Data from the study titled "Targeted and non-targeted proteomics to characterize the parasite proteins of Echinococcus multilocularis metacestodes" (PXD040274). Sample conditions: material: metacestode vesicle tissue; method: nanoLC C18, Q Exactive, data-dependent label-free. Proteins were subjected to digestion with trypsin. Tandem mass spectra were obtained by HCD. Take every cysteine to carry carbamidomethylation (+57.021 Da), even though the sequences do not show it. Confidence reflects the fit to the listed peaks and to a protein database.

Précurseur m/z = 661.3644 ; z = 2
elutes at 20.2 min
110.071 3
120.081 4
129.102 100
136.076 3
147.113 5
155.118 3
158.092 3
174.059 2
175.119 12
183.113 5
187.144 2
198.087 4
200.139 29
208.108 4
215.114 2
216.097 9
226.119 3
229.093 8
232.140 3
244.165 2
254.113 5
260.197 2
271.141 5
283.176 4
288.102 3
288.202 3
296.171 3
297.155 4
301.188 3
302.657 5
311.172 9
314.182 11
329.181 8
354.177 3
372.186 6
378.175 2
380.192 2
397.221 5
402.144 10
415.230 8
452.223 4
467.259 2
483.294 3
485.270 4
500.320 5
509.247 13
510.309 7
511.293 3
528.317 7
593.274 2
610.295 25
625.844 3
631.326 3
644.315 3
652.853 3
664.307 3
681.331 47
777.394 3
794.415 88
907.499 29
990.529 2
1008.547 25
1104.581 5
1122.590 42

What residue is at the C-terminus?
The residue is arginine (R).

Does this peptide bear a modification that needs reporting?
No.

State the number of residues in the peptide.
Its length is 13 residues.

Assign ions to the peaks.
175.119	y1
232.140	y2
452.223	y4
509.247	y5
610.295	y6
681.331	y7
794.415	y8
907.499	y9
1008.547	y10
1122.590	y11
625.844	y12(2+)
200.139	b2
314.182	b3
415.230	b4
528.317	b5
158.092	y1-17
215.114	y2-17
378.175	y3-17
593.274	y6-17
664.307	y7-17
777.394	y8-17
990.529	y10-18
1104.581	y11-18
183.113	b2-17
296.171	b3-18
297.155	b3-17
397.221	b4-18
500.320	a5
652.853	precursor-17(2+)
198.087	internal NT-18
216.097	internal NT
311.172	internal NTI-18
329.181	internal NTI
136.076	imm(Y)

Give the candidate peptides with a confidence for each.
AKNTILATGGYGR, 0.99

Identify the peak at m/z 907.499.
The peak at m/z 907.499 is assigned to y9, which represents the last 9 residues (ILATGGYGR), charge 1+.

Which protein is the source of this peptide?
Succinate dehydrogenase [ubiquinone] flavoprotein subunit, mitochondrial (EmuJ_000422600, A0A068Y498), residues 243 to 255 (other genes whose proteins hold it: 1).